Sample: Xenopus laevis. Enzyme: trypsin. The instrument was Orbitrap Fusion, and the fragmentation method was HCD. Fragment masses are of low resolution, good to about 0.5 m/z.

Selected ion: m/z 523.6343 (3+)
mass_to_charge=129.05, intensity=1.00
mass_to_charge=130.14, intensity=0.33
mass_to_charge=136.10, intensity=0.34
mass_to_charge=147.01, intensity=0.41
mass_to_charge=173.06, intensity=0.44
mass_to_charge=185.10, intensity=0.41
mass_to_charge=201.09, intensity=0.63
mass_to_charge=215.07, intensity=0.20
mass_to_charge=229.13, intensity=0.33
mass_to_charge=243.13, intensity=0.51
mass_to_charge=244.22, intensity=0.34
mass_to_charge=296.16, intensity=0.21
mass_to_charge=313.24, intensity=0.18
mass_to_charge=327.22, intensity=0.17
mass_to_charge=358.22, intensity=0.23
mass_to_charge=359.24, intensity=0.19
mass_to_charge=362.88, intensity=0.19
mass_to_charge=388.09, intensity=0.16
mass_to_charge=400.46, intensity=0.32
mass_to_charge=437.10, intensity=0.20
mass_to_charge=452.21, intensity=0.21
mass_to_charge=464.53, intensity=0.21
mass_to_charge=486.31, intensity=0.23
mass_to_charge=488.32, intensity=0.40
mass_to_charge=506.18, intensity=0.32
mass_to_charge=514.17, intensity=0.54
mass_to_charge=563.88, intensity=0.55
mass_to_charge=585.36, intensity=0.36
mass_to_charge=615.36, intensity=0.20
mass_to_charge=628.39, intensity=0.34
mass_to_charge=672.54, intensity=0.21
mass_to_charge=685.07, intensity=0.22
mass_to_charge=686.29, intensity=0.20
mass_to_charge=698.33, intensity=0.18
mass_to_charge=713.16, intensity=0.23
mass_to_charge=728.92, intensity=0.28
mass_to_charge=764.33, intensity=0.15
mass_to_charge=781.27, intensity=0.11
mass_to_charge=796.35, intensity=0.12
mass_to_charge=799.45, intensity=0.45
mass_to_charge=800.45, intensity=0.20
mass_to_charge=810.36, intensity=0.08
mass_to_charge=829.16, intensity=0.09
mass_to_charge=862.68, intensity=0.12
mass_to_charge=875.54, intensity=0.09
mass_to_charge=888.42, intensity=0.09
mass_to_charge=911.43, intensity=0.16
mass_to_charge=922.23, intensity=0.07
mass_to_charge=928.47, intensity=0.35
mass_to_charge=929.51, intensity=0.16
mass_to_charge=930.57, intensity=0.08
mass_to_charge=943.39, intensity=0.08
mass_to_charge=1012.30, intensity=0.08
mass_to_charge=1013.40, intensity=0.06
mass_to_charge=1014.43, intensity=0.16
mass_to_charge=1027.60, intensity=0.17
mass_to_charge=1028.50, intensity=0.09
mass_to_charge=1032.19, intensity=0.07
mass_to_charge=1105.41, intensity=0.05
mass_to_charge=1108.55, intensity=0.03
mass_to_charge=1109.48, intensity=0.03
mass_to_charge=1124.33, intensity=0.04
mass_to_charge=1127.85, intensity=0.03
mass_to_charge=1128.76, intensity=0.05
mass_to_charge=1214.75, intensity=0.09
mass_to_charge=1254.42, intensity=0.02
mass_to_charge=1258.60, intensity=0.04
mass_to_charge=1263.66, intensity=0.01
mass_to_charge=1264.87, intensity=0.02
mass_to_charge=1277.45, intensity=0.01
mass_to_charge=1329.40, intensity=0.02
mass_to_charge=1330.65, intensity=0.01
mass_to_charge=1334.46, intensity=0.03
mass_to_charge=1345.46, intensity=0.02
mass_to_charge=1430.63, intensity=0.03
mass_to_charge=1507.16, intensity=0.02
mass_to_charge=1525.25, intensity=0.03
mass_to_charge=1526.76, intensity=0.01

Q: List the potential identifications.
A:
#1 EALEVVETLVKNPK (confidence 99%)

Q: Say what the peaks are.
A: 147.01 -> y1 +K, 358.22 -> y3 +NP, 486.31 -> y4 +K, 585.36 -> y5 +V, 698.33 -> y6 +L, 799.45 -> y7 +T, 400.46 -> y7++, 928.47 -> y8 +E, 1027.60 -> y9 +V, 514.17 -> y9++, 563.88 -> y10++ +V, 628.39 -> y11++ +E, 685.07 -> y12++ +L, 201.09 -> b2 +EA, 129.05 -> y1-H2O, 296.16 -> b3-H2O, 173.06 -> a2, 800.45 -> y7 13C, 929.51 -> y8 13C, 1028.50 -> y9 13C

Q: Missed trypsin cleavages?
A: 1; cleavage was missed after K11.

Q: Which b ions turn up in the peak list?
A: b2.